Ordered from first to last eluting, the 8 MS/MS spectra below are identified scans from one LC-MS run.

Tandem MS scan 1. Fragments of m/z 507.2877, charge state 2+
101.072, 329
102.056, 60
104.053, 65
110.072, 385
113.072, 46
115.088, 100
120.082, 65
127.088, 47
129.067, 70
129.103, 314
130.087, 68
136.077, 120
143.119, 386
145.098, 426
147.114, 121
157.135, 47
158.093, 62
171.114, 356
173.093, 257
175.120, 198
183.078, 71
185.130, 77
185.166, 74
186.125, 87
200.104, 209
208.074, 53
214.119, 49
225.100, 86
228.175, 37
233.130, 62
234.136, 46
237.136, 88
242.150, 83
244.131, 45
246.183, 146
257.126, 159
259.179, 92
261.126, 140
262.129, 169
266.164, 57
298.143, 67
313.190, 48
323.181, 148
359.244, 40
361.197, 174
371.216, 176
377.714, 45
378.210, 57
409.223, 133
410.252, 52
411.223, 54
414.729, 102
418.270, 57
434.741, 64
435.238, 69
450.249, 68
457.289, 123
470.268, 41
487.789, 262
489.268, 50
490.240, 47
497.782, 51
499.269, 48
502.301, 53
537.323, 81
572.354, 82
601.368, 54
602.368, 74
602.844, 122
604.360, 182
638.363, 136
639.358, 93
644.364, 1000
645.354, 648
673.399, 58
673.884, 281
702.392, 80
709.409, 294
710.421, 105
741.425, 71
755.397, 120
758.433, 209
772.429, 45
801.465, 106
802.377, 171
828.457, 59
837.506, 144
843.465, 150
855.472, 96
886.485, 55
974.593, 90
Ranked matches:
1. GLAQPEALSK: very strong, 99%
Molecular formula: C44H76N12O15
Precursor error: +5.5 ppm
Order taken from the database: G1-L2, P5-E6, A7-S9
Peaks accounted for:
y1: 147.11
y4: 418.27
y6: 644.36
y7: 772.43
y8: 843.47
b2: 171.11
b3: 242.15
y1-H2O: 129.10
y1-NH3: 130.09
y7-NH3: 755.40
y7-H2O++: 377.71
y7-NH3++: 378.21
y9-NH3++: 470.27
a2: 143.12
PEA internal: 298.14
LAQ internal: 313.19
Imm-Q: 101.07
Imm-E: 102.06
Probably mixed in: GAQIHVFSR, 2+, precursor 507.78. Ions: b2 129.07, y1 175.12, b3 257.13, y3 409.22, y5 645.35, y6 758.43

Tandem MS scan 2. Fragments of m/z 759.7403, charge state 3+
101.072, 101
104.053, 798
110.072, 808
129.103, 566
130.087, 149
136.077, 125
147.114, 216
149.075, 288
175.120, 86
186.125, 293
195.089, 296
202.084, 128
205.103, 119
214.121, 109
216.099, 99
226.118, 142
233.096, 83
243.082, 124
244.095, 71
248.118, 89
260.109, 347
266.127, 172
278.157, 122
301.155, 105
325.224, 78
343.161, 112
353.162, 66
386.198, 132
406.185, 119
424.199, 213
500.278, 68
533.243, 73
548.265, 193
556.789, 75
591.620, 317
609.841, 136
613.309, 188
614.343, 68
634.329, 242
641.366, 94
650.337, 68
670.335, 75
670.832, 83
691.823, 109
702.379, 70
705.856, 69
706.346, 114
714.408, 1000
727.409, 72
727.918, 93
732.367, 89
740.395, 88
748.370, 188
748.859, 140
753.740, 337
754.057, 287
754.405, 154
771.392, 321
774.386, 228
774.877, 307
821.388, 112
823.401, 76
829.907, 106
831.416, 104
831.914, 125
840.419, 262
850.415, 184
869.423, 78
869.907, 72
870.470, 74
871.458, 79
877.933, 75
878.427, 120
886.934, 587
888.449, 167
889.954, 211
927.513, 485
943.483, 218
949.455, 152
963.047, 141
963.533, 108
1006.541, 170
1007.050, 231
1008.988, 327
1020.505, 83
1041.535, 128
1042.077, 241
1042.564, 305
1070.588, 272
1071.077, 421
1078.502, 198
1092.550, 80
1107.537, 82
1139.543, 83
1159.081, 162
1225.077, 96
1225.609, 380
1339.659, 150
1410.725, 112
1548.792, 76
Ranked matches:
1. HGASAPLTDPTTQAVKEIERR: strong, 90%
Molecular formula: C96H161N31O33
Precursor error: +5.2 ppm
Order taken from the database: P6-L7, T8-D9, P10-K16, E17-R20
Peaks accounted for:
y1: 175.12
y5: 702.38
y12++: 714.41
y16++: 927.51
y17++: 963.05
y18++: 1006.54
y19++: 1042.08
y20++: 1070.59
b2: 195.09
b3: 266.13
b4: 353.16
b5: 424.20
b7: 634.33
b9: 850.42
y15-NH3++: 870.47
b3-H2O: 248.12
b5-H2O: 406.19
precursor-H2O+++: 753.74
precursor-NH3+++: 754.06
GAS internal: 216.10
TQA internal: 301.16
KEIE internal: 500.28
Imm-Q: 101.07
Imm-H: 110.07
y18++ isotope: 1007.05

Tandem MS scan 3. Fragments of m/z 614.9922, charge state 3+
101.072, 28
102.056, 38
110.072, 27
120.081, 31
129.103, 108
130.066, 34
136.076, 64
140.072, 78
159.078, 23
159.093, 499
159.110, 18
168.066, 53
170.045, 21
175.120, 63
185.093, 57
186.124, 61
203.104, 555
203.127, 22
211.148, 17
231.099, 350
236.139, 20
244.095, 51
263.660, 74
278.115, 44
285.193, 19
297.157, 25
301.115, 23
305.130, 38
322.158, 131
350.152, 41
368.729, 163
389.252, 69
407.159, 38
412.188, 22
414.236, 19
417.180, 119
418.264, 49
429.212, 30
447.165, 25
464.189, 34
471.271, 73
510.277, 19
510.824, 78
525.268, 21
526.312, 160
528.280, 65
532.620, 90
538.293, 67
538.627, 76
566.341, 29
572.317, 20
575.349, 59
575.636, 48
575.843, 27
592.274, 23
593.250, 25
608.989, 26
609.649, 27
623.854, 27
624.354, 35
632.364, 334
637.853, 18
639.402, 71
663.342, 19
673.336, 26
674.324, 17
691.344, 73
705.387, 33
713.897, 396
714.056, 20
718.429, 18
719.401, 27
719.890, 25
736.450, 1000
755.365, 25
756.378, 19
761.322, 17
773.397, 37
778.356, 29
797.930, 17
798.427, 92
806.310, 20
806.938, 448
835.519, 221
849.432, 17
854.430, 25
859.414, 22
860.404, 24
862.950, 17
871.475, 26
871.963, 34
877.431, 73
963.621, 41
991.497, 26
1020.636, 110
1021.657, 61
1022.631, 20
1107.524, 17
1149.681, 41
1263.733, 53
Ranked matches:
1. TEWYNEGKVPLHTLR: very strong, 99%
Molecular formula: C84H127N23O24
Precursor error: +6.7 ppm
Order taken from the database: T1-E2, T13-L14
Peaks accounted for:
y1: 175.12
y3: 389.25
y4: 526.31
y4++: 263.66
y5: 639.40
y6: 736.45
y6++: 368.73
y7: 835.52
y7++: 418.26
y8: 963.62
y9: 1020.64
y9++: 510.82
y10: 1149.68
y10++: 575.35
y11: 1263.73
y11++: 632.36
y12++: 713.90
y13++: 806.94
y13+++: 538.29
b2: 231.10
b3: 417.18
b9: 1107.52
y3-H2O++: 186.12
y10-H2O++: 566.34
y11-NH3++: 623.85
y12-NH3++: 705.39
y13-H2O++: 797.93
y13-NH3++: 798.43
y14-NH3++: 862.95
b6-NH3: 806.31
a2: 203.10
precursor-H2O+++: 608.99
NE internal: 244.10
YN internal: 278.12
GKV internal: 285.19
NEG internal: 301.12
WY-CO internal: 322.16
WY internal: 350.15
YNE internal: 407.16
EGKV internal: 414.24
NEGK internal: 429.21
Imm-E: 102.06
Imm-H: 110.07
Imm-Y: 136.08
Imm-W: 159.09
y13+++ isotope: 538.63
y11-NH3++ isotope: 624.35
Probably mixed in: LSEPAQEVFASNTPAQR, 3+, precursor 615.64. Ions: y4 471.27, y5 572.32, b7 755.37, y7 773.40, b8 854.43, y9 991.50

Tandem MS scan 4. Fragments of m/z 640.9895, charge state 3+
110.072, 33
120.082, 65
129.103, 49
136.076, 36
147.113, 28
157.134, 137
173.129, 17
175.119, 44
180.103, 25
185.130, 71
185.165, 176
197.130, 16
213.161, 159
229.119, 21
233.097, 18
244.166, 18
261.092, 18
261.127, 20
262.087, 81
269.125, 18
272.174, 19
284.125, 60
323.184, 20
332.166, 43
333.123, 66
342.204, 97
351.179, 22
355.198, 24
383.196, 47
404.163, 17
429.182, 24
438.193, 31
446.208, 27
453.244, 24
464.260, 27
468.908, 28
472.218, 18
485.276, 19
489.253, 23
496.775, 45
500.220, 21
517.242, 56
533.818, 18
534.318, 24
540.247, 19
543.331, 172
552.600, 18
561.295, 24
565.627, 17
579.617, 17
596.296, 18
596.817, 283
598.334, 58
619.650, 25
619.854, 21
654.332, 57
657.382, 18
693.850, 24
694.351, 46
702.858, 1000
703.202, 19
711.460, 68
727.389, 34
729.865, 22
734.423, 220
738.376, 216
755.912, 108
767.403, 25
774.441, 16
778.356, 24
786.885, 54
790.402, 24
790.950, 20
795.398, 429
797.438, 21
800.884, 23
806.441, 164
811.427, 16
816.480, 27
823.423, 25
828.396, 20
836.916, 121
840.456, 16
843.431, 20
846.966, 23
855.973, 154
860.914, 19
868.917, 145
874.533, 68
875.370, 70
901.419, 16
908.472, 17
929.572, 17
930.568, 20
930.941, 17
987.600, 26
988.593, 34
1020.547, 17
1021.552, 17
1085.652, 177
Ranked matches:
1. ALM[Oxidation]NAPDAENGFFRVPR: very strong, 99%
Molecular formula: C84H129N25O25S
Precursor error: +8.0 ppm
Order taken from the database: A1-L2, N10-V15
Peaks accounted for:
y1: 175.12
y2: 272.17
y8++: 496.78
y9++: 561.30
y10++: 596.82
y11++: 654.33
y12++: 702.86
y13++: 738.38
y14++: 795.40
y15++: 868.92
y15+++: 579.62
b2: 185.13
b3: 332.17
b4: 446.21
b5: 517.24
y5-NH3: 657.38
y12-H2O++: 693.85
y12-NH3++: 694.35
y13-NH3++: 729.87
y14-NH3++: 786.89
y15-CH4SO++: 836.92
b4-NH3: 429.18
b5-NH3: 500.22
a2: 157.13
a5: 489.25
VP internal: 197.13
LM[Oxidation] internal: 261.13
M[Oxidation]N internal: 262.09
APD internal: 284.13
M[Oxidation]NA internal: 333.12
Imm-F: 120.08
Probably mixed in: AAAHLSLDAGILK, 2+, precursor 640.38. Ions: y1 147.11, b4 351.18, b5 464.26, y9 929.57, b11 1020.55

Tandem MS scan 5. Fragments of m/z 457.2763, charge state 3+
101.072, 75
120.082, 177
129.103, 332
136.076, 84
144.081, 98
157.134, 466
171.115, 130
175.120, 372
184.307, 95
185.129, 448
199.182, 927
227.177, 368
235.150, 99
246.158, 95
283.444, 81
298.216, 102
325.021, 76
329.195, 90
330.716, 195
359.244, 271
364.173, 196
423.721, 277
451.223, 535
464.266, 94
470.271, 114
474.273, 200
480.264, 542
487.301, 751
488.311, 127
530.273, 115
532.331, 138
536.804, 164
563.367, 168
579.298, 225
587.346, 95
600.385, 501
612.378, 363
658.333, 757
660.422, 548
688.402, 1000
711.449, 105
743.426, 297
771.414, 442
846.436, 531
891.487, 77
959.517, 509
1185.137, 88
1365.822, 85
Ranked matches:
1. LALILGDEELKR: strong, 90%
Molecular formula: C61H108N16O19
Precursor error: +6.9 ppm
Order taken from the database: L1-A2, G6-K11
Peaks accounted for:
y1: 175.12
y7: 846.44
y7++: 423.72
y8: 959.52
y8++: 480.26
y9++: 536.80
b2: 185.13
b3: 298.22
a2: 157.13

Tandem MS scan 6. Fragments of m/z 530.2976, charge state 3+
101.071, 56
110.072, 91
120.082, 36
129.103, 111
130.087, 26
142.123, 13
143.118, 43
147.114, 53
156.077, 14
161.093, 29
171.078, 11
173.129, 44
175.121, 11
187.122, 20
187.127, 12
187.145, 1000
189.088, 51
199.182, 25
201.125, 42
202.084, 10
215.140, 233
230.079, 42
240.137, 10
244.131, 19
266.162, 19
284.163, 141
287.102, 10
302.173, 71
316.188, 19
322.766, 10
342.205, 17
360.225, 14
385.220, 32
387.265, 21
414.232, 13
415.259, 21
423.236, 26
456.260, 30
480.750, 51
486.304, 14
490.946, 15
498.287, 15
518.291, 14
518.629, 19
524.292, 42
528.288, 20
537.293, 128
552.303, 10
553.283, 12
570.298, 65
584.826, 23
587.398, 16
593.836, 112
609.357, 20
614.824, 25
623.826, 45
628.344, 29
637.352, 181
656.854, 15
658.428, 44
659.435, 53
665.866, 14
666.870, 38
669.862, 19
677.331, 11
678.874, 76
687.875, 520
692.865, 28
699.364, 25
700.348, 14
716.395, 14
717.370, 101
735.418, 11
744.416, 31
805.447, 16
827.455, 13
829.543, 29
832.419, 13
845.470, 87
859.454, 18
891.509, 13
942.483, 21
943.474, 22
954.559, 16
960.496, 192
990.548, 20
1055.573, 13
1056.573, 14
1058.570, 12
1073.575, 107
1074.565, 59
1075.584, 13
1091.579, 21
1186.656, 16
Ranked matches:
1. TLTSLIDKFNATHK: very strong, 99%
Molecular formula: C71H117N19O22
Precursor error: +5.6 ppm
Order taken from the database: T1-L2, T12-H13
Peaks accounted for:
y1: 147.11
y3: 385.22
y4: 456.26
y5: 570.30
y6: 717.37
y7: 845.47
y7++: 423.24
y8: 960.50
y8++: 480.75
y9: 1073.58
y9++: 537.29
y10: 1186.66
y10++: 593.84
y11++: 637.35
y12++: 687.88
b2: 215.14
b3: 316.19
b7: 744.42
y1-H2O: 129.10
y1-NH3: 130.09
y2-H2O: 266.16
y6-H2O: 699.36
y6-NH3: 700.35
y7-H2O: 827.46
y7-H2O++: 414.23
y8-H2O: 942.48
y8-NH3: 943.47
y9-H2O: 1055.57
y9-H2O++: 528.29
y10-H2O++: 584.83
y11-H2O++: 628.34
y12-H2O++: 678.87
y13-H2O++: 735.42
a2: 187.15
precursor-H2O+++: 524.29
TS-CO internal: 161.09
TS-H2O internal: 171.08
SL-CO internal: 173.13
TS internal: 189.09
SL internal: 201.13
DK internal: 244.13
LTS-H2O internal: 284.16
LTS internal: 302.17
LID internal: 342.21
LTSL internal: 415.26
Imm-H: 110.07
Imm-F: 120.08
y9-H2O isotope: 1056.57

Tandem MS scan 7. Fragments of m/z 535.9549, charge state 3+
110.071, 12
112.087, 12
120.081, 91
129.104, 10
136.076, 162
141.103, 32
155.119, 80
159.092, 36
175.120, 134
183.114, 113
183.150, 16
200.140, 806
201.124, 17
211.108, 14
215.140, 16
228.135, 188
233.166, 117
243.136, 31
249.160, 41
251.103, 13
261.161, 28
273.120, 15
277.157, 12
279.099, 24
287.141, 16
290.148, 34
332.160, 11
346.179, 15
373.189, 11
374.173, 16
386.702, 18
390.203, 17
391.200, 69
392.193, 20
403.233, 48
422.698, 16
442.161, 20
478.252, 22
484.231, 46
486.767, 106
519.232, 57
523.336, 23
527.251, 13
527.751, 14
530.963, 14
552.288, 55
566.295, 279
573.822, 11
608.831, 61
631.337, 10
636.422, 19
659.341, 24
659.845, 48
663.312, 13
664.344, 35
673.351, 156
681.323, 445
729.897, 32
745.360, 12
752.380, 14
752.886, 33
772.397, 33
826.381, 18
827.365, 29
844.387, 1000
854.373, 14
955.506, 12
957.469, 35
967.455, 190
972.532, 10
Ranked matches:
1. FIELMPIGTGSERR: strong, 90%
Molecular formula: C70H116N20O21S
Precursor error: +5.2 ppm
Order taken from the database: P6-R13
Peaks accounted for:
y1: 175.12
y9: 972.53
y9++: 486.77
y10++: 552.29
y11++: 608.83
y12++: 673.35
y13++: 729.90
b2: 261.16
b3: 390.20
y7-NH3: 745.36
y9-NH3: 955.51
y9-NH3++: 478.25
y12-H2O++: 664.34
a2: 233.17
Imm-R-NH3: 112.09
Imm-F: 120.08
Probably mixed in: NLYDYIDR, 2+, precursor 536.26. Ions: b2 228.14, y2 290.15, b3 391.20, y3 403.23, y4 566.30, y5 681.32, y6 844.39, y7 957.47

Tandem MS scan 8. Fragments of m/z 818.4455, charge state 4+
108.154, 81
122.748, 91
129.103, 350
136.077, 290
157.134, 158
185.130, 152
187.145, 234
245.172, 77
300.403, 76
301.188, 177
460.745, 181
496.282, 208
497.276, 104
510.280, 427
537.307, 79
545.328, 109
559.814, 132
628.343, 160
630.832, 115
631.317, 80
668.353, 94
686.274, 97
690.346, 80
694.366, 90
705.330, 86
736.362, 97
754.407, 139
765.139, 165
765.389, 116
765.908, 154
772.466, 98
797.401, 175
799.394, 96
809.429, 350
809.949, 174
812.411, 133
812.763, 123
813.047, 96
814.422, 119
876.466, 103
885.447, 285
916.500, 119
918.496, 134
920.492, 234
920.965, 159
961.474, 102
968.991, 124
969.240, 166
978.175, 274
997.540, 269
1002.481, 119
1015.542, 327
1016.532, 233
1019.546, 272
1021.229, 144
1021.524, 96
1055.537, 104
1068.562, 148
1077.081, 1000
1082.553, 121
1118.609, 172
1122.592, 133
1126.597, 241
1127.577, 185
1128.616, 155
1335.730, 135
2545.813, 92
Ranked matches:
1. ALKMHGGGPAVVPGRPIPEEYVNENLGLVEK: strong, 90%
Molecular formula: C146H236N40O43S
Precursor error: +9.1 ppm
Order taken from the database: A1-L2, K3-A10, P13-E20, Y21-V22, N23-E24, N25-L26, G27-K31
Peaks accounted for:
y5: 545.33
y7: 772.47
y9: 1015.54
y19++: 1077.08
y20++: 1126.60
b2: 185.13
b10: 920.49
b10++: 460.75
b11: 1019.55
b11++: 510.28
b12: 1118.61
b12++: 559.81
b20++: 997.54
b22++: 1128.62
y1-H2O: 129.10
y11-NH3++: 630.83
y19-NH3++: 1068.56
b14-NH3++: 628.34
b16-H2O++: 754.41
a2: 157.13
Imm-Y: 136.08

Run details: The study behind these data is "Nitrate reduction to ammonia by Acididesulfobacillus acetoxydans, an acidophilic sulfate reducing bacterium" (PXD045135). Sample organism: Acididesulfobacillus acetoxydans. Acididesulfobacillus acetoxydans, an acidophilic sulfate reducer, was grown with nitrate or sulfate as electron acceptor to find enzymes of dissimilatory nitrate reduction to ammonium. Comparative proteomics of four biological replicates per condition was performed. Recorded for this sample: strain: DSM 29876; material: cells; medium: anoxic basal medium with glycerol and yeast extract; time: mid-exponential phase; treatment: nitrate as electron acceptor (20 mM nitrate). Enzyme used for proteolysis: trypsin. Note that the data were acquired on Orbitrap Exploris 480 with HCD fragmentation.